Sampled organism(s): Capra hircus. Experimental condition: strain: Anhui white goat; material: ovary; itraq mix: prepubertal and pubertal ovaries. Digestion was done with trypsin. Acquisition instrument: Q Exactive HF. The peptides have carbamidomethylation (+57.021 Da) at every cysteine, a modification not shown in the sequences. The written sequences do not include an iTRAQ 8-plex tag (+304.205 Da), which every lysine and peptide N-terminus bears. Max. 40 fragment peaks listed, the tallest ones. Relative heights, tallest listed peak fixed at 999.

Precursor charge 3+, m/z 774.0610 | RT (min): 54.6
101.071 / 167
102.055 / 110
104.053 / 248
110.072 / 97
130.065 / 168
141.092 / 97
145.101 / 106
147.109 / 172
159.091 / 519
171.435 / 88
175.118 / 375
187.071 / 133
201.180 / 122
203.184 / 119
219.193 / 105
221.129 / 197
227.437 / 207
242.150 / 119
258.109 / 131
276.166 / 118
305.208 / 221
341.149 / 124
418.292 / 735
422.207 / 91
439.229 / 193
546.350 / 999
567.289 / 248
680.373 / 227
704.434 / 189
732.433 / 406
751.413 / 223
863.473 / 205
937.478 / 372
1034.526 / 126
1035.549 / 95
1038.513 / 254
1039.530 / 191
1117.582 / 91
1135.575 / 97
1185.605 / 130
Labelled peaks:
y1: 175.118
y2: 276.166
y3: 439.229
y4: 567.289
y5: 680.373
y6: 751.413
y8: 937.478
y9: 1038.513
y10: 1185.605
b1: 418.292
b2: 546.350
b3: 732.433
b4: 863.473
b7: 1034.526
b8: 1135.575
y3-NH3: 422.207
b8-H2O: 1117.582
a3: 704.434
internal-GE: 187.071
internal-LQ: 242.150
internal-GEA: 258.109
imm. Q: 101.071
imm. E: 102.055
imm. M: 104.053
imm. W: 159.091
Best hit: LQWMGGGTFTGEALQYTR (prob. 99%)
Modified residues: only the fixed ones
Molecular formula: C97[13C]7H158N27[15N]O30S
Monoisotopic mass: 2319.1625 Da
Mass error: -0.6 ppm
Share of listed intensity explained: 76%
Bond coverage: 14 of 17
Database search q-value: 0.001
Observed mass: 2319.161 Da
Stretches of unproven order: G11-E12